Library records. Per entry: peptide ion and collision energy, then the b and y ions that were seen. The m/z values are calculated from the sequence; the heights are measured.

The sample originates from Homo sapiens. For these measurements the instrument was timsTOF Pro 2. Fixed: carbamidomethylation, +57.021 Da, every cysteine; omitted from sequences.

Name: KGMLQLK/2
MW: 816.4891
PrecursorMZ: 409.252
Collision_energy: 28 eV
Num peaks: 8
260.197 35 y_2
388.255 25 y_3
430.248 59 b_4
501.340 38 y_4
558.307 61 b_5
632.380 38 y_5
671.391 42 b_6
689.401 100 y_6

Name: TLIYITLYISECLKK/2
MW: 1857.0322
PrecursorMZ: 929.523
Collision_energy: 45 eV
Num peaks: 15
215.139 37 b_2
328.223 100 b_3
388.292 8 y_3
491.286 69 b_4
548.323 47 y_4
604.370 40 b_5
677.365 22 y_5
705.418 28 b_6
764.397 37 y_6
877.481 46 y_7
1040.544 57 y_8
1153.629 17 y_9
1254.676 20 y_10
1367.760 20 y_11
1530.824 8 y_12

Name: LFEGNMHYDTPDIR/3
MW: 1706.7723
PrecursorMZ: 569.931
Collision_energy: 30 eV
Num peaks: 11
261.160 43 b_2
288.203 40 y_2
403.230 100 y_3
500.283 40 y_4
508.743 77 y_8(2+)
601.330 48 y_5
659.796 51 y_11(2+)
716.357 69 y_6
724.317 11 y_12(2+)
879.421 12 y_7
1016.480 59 y_8

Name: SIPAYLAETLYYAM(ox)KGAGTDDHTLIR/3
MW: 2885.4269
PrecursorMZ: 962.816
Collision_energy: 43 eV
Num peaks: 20
369.213 57 b_4
401.287 56 y_3
532.277 8 b_5
578.291 41 y_11(2+)
639.394 10 y_5
642.339 47 y_12(2+)
751.375 28 y_14(2+)
754.421 44 y_6
869.448 56 y_7
1021.504 100 y_18(2+)
1027.517 7 y_9
1059.572 19 b_10
1086.026 10 y_19(2+)
1121.544 44 y_20(2+)
1155.575 7 y_11
1178.086 17 y_21(2+)
1243.581 7 b_23(2+)
1259.618 20 y_22(2+)
1343.663 64 y_24(2+)
1501.743 8 y_14

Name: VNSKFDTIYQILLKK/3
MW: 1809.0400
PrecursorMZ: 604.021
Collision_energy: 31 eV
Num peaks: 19
275.208 13 y_2
371.763 82 y_6(2+)
388.292 13 y_3
453.295 74 y_7(2+)
501.376 56 y_4
576.314 45 b_5
614.460 100 y_5
691.341 29 b_6
691.408 47 y_11(2+)
742.519 97 y_6
792.389 62 b_7
798.972 40 y_13(2+)
855.993 53 y_14(2+)
905.473 86 b_8
905.582 35 y_7
1018.666 14 y_8
1196.595 13 b_10
1234.741 50 y_10
1381.809 27 y_11

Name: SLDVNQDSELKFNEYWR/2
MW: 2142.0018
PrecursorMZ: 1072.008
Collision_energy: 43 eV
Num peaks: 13
316.150 100 b_3
361.198 75 y_2
657.320 15 b_6
767.347 80 y_5
914.416 89 y_6
988.422 69 b_9
1042.510 17 y_7
1155.595 54 y_8
1229.601 48 b_11
1371.669 65 y_10
1486.696 15 y_11
1614.755 15 y_12
1619.755 69 b_14

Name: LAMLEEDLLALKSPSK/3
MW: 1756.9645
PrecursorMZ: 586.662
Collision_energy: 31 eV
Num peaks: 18
316.169 31 b_3
331.198 15 y_3
418.230 32 y_4
536.324 27 y_10(2+)
546.325 34 y_5
600.845 47 y_11(2+)
659.409 25 y_6
665.367 42 y_12(2+)
721.909 18 y_13(2+)
730.446 100 y_7
787.429 15 y_14(2+)
802.365 22 b_7
843.530 13 y_8
915.449 14 b_8
956.614 7 y_9
1071.641 24 y_10
1329.726 6 y_12
1442.810 18 y_13